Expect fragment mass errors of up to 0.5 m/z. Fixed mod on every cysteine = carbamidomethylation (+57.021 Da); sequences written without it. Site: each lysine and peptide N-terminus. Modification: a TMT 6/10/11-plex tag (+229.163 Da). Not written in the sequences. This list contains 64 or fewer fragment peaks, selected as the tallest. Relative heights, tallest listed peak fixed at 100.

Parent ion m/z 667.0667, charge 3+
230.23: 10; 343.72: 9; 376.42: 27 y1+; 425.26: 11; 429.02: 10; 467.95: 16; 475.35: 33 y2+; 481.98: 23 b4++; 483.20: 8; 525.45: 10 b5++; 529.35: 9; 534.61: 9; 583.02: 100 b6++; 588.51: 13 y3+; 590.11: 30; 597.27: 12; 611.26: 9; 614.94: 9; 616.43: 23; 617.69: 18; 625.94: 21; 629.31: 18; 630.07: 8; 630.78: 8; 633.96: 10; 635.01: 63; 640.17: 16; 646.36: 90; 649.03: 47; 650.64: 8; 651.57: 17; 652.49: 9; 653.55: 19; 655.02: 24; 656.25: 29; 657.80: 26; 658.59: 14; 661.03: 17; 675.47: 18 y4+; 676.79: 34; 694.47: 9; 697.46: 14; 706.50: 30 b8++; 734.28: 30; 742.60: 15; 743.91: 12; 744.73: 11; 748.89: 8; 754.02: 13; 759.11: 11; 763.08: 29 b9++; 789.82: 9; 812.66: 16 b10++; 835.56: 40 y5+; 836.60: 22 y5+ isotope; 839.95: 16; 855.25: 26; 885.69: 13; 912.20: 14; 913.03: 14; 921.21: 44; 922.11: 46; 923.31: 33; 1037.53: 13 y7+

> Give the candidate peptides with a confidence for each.
VKYISDCSIVK
Posterior probability: 99%

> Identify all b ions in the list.
b4, b5, b6, b8, b9 and b10.

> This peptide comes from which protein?
Uncharacterized oxidoreductase YNL181W (PBR1, P53878), residues 341 to 351.

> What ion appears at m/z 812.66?
m/z 812.66, ion b10++, the first 10 residues (VKYISDCSIV), charge 2+.

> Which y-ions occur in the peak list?
y1, y2, y3, y4, y5 and y7.